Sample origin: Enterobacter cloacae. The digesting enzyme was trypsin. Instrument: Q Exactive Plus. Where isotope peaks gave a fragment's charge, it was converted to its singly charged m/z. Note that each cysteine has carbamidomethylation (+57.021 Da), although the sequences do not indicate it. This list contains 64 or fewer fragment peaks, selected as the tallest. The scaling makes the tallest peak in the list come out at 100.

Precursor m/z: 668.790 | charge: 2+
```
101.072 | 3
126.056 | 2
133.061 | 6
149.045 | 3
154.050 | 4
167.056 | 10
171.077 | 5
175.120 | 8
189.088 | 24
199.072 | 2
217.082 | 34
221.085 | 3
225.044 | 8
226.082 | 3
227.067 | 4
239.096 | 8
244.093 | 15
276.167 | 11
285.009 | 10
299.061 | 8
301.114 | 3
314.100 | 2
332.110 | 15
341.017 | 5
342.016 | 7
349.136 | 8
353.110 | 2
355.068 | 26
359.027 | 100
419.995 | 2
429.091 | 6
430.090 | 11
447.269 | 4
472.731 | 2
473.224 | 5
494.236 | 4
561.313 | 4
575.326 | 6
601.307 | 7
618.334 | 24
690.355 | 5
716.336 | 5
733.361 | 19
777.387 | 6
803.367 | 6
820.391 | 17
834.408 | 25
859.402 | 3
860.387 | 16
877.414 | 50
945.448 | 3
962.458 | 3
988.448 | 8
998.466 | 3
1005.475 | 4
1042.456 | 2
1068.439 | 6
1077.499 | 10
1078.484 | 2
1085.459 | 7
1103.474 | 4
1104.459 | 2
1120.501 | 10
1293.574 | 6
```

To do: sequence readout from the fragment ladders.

Precursor m/z 668.790, charge 2+, neutral mass 1335.565 Da.

y series, C-terminal end first, starting from the mass of water plus a proton (19.018):
y1 175.120: +156.102 = R
y2 276.167: +101.047 = T
y3 447.269: +171.102 = K(+43.01)
y4 561.313: +114.044 = N
y5 618.334: +57.021 = G
y6 733.361: +115.027 = D
y7 820.391: +87.030 = S
y8 877.414: +57.023 = G
y9 1005.475: +128.061 = Q
y10 1120.501: +115.026 = D
From the final y ion to the full peptide (MH+): 216.07 = a gap that fits D + T, or E + S (order open)

The b series goes from the N-terminus, and its starting value is a proton (1.007):
b2 217.082: +216.075 = a gap that fits D + T, or E + S (order open)
b3 332.110: +115.028 = D

Result: [216.075 Da]DQGSDGNK[+43.0058]TR, incomplete where a mass is shown.

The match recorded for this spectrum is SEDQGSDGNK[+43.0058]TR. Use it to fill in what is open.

SE weighs 216.075, for the gap of 216.075.
Its calculated mass is 1335.565 Da, and the precursor gives 1335.565.

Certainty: 90%
Assigned peaks: [(101.072, "Q immonium"), (175.120, "y1"), (189.088, "a2"), (199.072, "b2-H2O"), (217.082, "b2"), (244.093, "DQ internal"), (276.167, "y2"), (301.114, "DQG internal"), (314.100, "b3-H2O"), (332.110, "b3"), (447.269, "y3"), (494.236, "y9-H2O^2"), (561.313, "y4"), (601.307, "y5-NH3"), (618.334, "y5"), (716.336, "y6-NH3"), (733.361, "y6"), (803.367, "y7-NH3"), (820.391, "y7"), (859.402, "y8-H2O"), (860.387, "y8-NH3"), (877.414, "y8"), (988.448, "y9-NH3"), (1005.475, "y9"), (1103.474, "y10-NH3"), (1120.501, "y10")]